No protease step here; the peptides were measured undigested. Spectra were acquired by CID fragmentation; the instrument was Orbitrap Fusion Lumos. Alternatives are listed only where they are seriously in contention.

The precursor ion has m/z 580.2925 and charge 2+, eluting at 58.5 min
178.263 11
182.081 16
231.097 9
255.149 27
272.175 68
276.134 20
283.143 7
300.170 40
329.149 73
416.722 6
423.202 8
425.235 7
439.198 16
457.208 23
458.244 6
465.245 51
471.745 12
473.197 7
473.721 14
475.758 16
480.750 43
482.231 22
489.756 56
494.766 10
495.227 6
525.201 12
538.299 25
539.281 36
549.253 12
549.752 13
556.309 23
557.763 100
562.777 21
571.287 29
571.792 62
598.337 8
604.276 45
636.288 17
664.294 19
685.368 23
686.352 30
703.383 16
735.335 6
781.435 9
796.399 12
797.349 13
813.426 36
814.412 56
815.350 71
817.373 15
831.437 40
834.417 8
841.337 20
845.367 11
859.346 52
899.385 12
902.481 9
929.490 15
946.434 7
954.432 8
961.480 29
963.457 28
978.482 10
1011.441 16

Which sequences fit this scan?
QEKAVFQFY 99%

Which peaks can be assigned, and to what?
182.081 y1+, 329.149 y2+, 423.202 internal-FQF, 439.198 y3-H2O+, 457.208 y3+, 480.750 b8-H2O++, 489.756 b8++, 538.299 b5-H2O+, 539.281 b5-NH3+, 556.309 b5+, 571.287 prec-H2O++, 604.276 y4+, 685.368 b6-H2O+, 686.352 b6-NH3+, 703.383 b6+, 813.426 b7-H2O+, 814.412 b7-NH3+, 831.437 b7+, 902.481 y7+, 961.480 b8-NH3+

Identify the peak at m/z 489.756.
The ion b8++ gives the peak at m/z 489.756; it corresponds to the first 8 residues (QEKAVFQF), charge 2+.

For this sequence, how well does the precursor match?
Calculated m/z 580.2928 implies an error of -0.4 ppm.

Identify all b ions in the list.
b5, b6, b7 and b8.

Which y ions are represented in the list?
y1, y2, y3, y4 and y7.